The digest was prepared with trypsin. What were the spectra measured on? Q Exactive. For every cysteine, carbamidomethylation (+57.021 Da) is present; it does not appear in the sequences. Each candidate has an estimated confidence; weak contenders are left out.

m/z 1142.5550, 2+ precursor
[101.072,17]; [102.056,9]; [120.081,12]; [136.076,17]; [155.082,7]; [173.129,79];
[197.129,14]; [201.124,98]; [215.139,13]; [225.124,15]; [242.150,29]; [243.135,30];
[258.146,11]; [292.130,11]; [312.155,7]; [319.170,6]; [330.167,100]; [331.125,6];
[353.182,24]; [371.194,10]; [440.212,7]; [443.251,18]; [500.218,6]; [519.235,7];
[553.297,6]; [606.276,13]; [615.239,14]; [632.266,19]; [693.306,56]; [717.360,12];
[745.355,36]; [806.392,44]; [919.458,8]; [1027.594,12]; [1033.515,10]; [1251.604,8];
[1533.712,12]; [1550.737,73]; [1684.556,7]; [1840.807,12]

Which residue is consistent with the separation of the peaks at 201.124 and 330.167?
With a residue mass of 129.043, glutamate (E) matches the gap of 129.043.

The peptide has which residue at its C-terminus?
Lysine, i.e. K.

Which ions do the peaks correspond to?
101.072 -> imm(Q), 102.056 -> imm(E), 120.081 -> imm(F), 136.076 -> imm(Y), 155.082 -> int. PG, 173.129 -> a2, 201.124 -> b2, 215.139 -> int. LE-CO, 225.124 -> int. LE-H2O, 242.150 -> int. LQ, 243.135 -> int. LE, 258.146 -> y2-NH3, 292.130 -> int. QY, 312.155 -> b3-H2O, 330.167 -> b3, 331.125 -> int. SEN, 353.182 -> int. ELQ-H2O, 371.194 -> int. ELQ, 443.251 -> b4, 519.235 -> y4, 553.297 -> b5-H2O, 606.276 -> y5, 632.266 -> int. PGFSEN, 693.306 -> y6, 806.392 -> y7, 1033.515 -> y9, 1251.604 -> b11, 1533.712 -> y14-NH3, 1550.737 -> y14

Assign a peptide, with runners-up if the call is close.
{"SLELQYPGFSENILSSDEQK": "confident, 99%"}

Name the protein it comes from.
Lipoprotein (FUT82_07175, A0A0B7GTN9, Treponema phagedenis), residues 136 to 155.